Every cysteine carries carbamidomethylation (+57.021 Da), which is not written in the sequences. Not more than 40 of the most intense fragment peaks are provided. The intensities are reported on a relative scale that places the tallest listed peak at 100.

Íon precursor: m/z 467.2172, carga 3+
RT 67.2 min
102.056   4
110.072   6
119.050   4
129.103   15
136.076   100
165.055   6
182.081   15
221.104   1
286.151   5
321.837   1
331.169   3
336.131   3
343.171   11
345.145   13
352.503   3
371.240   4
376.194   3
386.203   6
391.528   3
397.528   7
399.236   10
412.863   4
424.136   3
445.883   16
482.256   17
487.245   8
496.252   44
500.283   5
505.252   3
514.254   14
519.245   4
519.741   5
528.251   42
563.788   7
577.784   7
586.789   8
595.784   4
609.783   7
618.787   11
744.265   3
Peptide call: RELEKDM[Oxidation]HYY
Conf.: 90%
Calculated monoisotopic mass: 1398.6238 Da
Intensity explained: 55%
Observed mass: 1398.630 Da
Fragment ions: 182.08 (y1), 345.15 (y2), 744.27 (y5), 286.15 (b2), 399.24 (b3), 386.20 (b6²⁺), 528.25 (b8²⁺), 609.78 (b9²⁺), 519.25 (b8-H2O²⁺), 519.74 (b8-NH3²⁺), 371.24 (a3), 445.88 (precursor-CH4SO³⁺), 102.06 (imm E), 110.07 (imm H), 136.08 (imm Y)

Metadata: Source species: Homo sapiens. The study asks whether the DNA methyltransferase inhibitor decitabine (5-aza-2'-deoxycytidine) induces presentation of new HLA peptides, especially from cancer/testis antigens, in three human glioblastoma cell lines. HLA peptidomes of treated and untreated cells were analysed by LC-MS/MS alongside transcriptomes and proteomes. Recorded for this sample: material: glioblastoma cell line cells. The experiment used HCD for fragmentation.